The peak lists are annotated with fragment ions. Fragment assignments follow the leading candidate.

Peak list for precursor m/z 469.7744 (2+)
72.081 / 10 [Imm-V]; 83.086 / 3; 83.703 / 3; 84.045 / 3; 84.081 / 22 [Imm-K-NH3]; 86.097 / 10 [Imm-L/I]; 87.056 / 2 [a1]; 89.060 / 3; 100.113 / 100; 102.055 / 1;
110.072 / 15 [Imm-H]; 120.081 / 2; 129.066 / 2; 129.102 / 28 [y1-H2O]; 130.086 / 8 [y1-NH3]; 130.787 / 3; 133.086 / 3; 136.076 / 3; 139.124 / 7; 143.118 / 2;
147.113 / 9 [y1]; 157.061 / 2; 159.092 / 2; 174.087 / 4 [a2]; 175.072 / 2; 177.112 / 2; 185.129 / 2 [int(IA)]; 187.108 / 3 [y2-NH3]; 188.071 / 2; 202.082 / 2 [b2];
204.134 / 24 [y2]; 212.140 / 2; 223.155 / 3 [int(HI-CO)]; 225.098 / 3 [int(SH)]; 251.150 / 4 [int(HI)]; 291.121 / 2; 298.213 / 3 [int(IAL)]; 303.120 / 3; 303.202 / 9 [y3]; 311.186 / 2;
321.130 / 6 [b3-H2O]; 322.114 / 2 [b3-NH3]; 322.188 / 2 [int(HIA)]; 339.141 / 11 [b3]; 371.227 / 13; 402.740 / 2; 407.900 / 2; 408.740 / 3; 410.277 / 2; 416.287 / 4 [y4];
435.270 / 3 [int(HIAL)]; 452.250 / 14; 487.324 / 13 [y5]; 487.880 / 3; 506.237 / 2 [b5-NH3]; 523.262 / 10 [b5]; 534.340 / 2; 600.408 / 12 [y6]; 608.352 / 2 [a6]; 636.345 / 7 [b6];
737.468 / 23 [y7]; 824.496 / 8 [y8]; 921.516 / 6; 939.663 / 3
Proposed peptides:
#1 NSHIALVGK: 99%
Mods: none
Monoisotopic mass: 937.5345 Da
Error: -0.3 ppm
Share of listed intensity explained: 56%
Precursor neutral mass: 937.534 Da
Residues whose order the peaks leave open: none

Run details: The sample was taken from Homo sapiens. Sample details: material: leukemic blasts; clinical group: acute myeloid leukemia; extract: MHC class I peptides. Was there a digestion step? No, the peptides were measured without protease treatment. MS instrument: Q Exactive HF.